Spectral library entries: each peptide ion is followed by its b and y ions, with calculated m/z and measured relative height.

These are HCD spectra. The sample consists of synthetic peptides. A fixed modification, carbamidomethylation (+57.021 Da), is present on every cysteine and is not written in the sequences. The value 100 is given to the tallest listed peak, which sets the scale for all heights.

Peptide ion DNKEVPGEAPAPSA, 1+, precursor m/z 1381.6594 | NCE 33
230.077 = 3 = b2 | 274.140 = 82 = y3 | 345.177 = 7 = y4 | 358.172 = 9 = b3 | 442.230 = 71 = y5 | 487.215 = 32 = b4 | 513.267 = 16 = y6 | 586.283 = 43 = b5
642.309 = 4 = y7 | 683.336 = 3 = b6 | 796.384 = 100 = y9 | 869.400 = 8 = b8 | 895.452 = 8 = y10 | 940.437 = 17 = b9

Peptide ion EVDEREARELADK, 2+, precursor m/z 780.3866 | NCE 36
147.113 = 9 = y1 | 262.140 = 9 = y2 | 333.177 = 3 = y3 | 493.239 = 3 = b8++ | 544.296 = 12 = y9++ | 557.760 = 3 = b9++ | 575.304 = 4 = y5 | 608.818 = 61 = y10++
629.289 = 3 = b5 | 649.820 = 8 = b11++ | 666.331 = 3 = y11++ | 707.334 = 100 = b12++ | 715.865 = 12 = y12++ | 802.442 = 4 = y7 | 931.484 = 3 = y8

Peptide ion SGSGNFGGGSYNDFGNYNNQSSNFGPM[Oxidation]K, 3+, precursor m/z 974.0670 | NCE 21
147.113 = 15 = y1 | 232.093 = 4 = b3 | 391.201 = 46 = y3 | 403.157 = 9 = b5 | 448.222 = 98 = y4 | 550.226 = 28 = b6 | 563.253 = 13 = y10++ | 595.291 = 30 = y5
620.275 = 17 = y11++ | 701.806 = 26 = y12++ | 709.334 = 20 = y6 | 721.290 = 7 = b9 | 758.828 = 13 = y13++ | 787.339 = 28 = y14++ | 796.366 = 37 = y7 | 808.322 = 9 = b10
860.873 = 13 = y15++ | 883.398 = 100 = y8 | 918.386 = 11 = y16++ | 971.385 = 13 = b11 | 975.408 = 11 = y17++ | 1011.456 = 33 = y9 | 1056.939 = 4 = y18++ | 1085.428 = 17 = b12
1100.455 = 7 = y19++ | 1125.499 = 39 = y10 | 1128.966 = 7 = y20++ | 1157.477 = 9 = y21++ | 1185.988 = 24 = y22++ | 1200.455 = 37 = b13 | 1239.542 = 52 = y11 | 1259.522 = 7 = y23++
1402.606 = 13 = y12 | 1404.545 = 15 = b15 | 1516.649 = 7 = y13 | 1518.588 = 20 = b16 | 1573.670 = 11 = y14

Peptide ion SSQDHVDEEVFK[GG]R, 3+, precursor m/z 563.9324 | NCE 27
175.071 = 11 = b2 | 175.119 = 8 = y1 | 282.666 = 11 = y3++ | 332.200 = 11 = y4++ | 385.159 = 3 = b7++ | 396.722 = 1 = y5++ | 417.257 = 22 = y2 | 418.157 = 2 = b4
449.680 = 7 = b8++ | 461.243 = 1 = y6++ | 514.202 = 16 = b9++ | 555.216 = 6 = b5 | 563.736 = 3 = b10++ | 564.325 = 100 = y3 | 636.820 = 6 = y9++ | 654.284 = 6 = b6
663.394 = 35 = y4 | 694.334 = 9 = y10++ | 758.363 = 15 = y11++ | 769.311 = 12 = b7 | 792.436 = 9 = y5 | 801.879 = 11 = y12++ | 898.354 = 18 = b8 | 921.479 = 3 = y6
1027.396 = 44 = b9 | 1036.506 = 5 = y7 | 1126.465 = 7 = b10 | 1135.574 = 1 = y8

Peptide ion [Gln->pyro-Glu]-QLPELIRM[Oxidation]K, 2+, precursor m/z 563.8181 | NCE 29
147.113 = 1 = y1 | 225.123 = 1 = b2 | 294.148 = 2 = y2 | 322.176 = 5 = b3 | 338.712 = 3 = y5++ | 450.249 = 14 = y3 | 451.219 = 9 = b4 | 451.760 = 100 = y7++
563.333 = 14 = y4 | 676.417 = 10 = y5 | 805.460 = 5 = y6 | 833.488 = 2 = b7 | 902.513 = 4 = y7

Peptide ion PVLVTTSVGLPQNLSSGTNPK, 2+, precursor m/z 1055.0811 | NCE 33
197.128 = 46 = b2 | 244.166 = 11 = y2 | 310.213 = 65 = b3 | 358.208 = 3 = y3 | 409.281 = 25 = b4 | 459.256 = 2 = y4 | 510.329 = 9 = b5 | 516.278 = 7 = y5
603.310 = 13 = y6 | 611.376 = 3 = b6 | 690.342 = 18 = y7 | 698.408 = 2 = b7 | 803.426 = 7 = y8 | 854.498 = 7 = b9 | 917.469 = 7 = y9 | 1045.527 = 3 = y10
1142.580 = 100 = y11 | 1255.664 = 8 = y12 | 1312.686 = 45 = y13 | 1411.754 = 12 = y14 | 1498.786 = 10 = y15 | 1599.834 = 7 = y16 | 1700.881 = 6 = y17

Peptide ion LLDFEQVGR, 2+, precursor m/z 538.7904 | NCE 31
175.119 = 3 = y1 | 227.175 = 16 = b2 | 232.140 = 6 = y2 | 331.209 = 5 = y3 | 342.202 = 10 = b3 | 368.193 = 1 = y6++ | 459.267 = 11 = y4 | 588.310 = 16 = y5
735.378 = 27 = y6 | 850.405 = 100 = y7 | 963.489 = 16 = y8

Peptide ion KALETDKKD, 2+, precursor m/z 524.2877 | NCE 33
200.139 = 24 = b2 | 262.140 = 48 = y2 | 313.223 = 28 = b3 | 390.235 = 52 = y3 | 442.266 = 8 = b4 | 457.769 = 96 = b8++ | 606.309 = 32 = y5 | 658.341 = 76 = b6
735.352 = 28 = y6 | 786.436 = 100 = b7 | 848.436 = 68 = y7 | 919.473 = 92 = y8

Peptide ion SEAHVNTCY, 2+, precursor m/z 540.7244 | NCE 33
182.081 = 100 = y1 | 217.082 = 29 = b2 | 288.119 = 1 = b3 | 319.648 = 9 = b6++ | 342.112 = 47 = y2 | 370.172 = 42 = b7++ | 425.178 = 65 = b4 | 443.159 = 3 = y3
524.246 = 77 = b5 | 638.289 = 81 = b6 | 739.337 = 57 = b7 | 793.330 = 2 = y6 | 864.367 = 7 = y7 | 899.368 = 18 = b8

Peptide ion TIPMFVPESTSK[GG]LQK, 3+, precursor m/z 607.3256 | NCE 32
147.113 = 10 = y1 | 215.139 = 20 = b2 | 275.171 = 6 = y2 | 359.216 = 2 = y5++ | 388.255 = 9 = y3 | 409.740 = 3 = y6++ | 453.256 = 3 = y7++ | 566.304 = 38 = y9++
615.838 = 5 = y10++ | 630.393 = 9 = y4 | 717.425 = 22 = y5 | 773.403 = 1 = b13++ | 803.419 = 6 = y13++ | 818.473 = 11 = y6 | 905.505 = 25 = y7 | 1034.548 = 7 = y8
1131.600 = 100 = y9 | 1230.669 = 8 = y10 | 1377.737 = 7 = y11

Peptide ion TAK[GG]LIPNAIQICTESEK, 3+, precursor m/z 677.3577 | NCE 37
147.113 = 29 = y1 | 173.092 = 13 = b2 | 276.155 = 10 = y2 | 363.187 = 61 = y3 | 369.729 = 6 = b6++ | 415.230 = 44 = b3 | 426.751 = 3 = b7++ | 462.269 = 5 = b8++
492.230 = 32 = y4 | 528.314 = 53 = b4 | 593.278 = 52 = y5 | 641.398 = 91 = b5 | 695.338 = 4 = y12++ | 738.451 = 5 = b6 | 753.308 = 100 = y6 | 852.494 = 14 = b7
866.392 = 74 = y7 | 923.531 = 41 = b8 | 994.451 = 62 = y8 | 1036.615 = 4 = b9 | 1107.535 = 15 = y9 | 1178.572 = 5 = y10 | 1292.615 = 4 = y11

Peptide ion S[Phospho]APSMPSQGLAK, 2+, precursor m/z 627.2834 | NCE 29
147.113 = 6 = y1 | 218.150 = 5 = y2 | 336.096 = 2 = b3 | 350.703 = 2 = y7++ | 388.255 = 4 = y4 | 416.223 = 4 = y8++ | 423.128 = 2 = b4 | 508.266 = 100 = y10++
516.314 = 1 = y5 | 543.784 = 1 = y11++ | 603.346 = 3 = y6 | 700.399 = 91 = y7 | 831.439 = 18 = y8 | 918.471 = 48 = y9 | 1015.524 = 15 = y10

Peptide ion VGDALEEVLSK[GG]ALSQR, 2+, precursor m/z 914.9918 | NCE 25
175.119 = 18 = y1 | 303.178 = 14 = y2 | 390.210 = 81 = y3 | 456.245 = 15 = b5 | 503.294 = 34 = y4 | 574.331 = 38 = y5 | 585.288 = 18 = b6 | 714.330 = 33 = b7
743.915 = 18 = y12++ | 779.433 = 12 = y13++ | 813.399 = 46 = b8 | 816.469 = 27 = y6 | 903.501 = 100 = y7 | 926.483 = 36 = b9 | 1016.585 = 89 = y8 | 1115.653 = 40 = y9
1244.696 = 58 = y10 | 1255.653 = 15 = b11 | 1326.690 = 16 = b12 | 1373.738 = 43 = y11 | 1439.774 = 38 = b13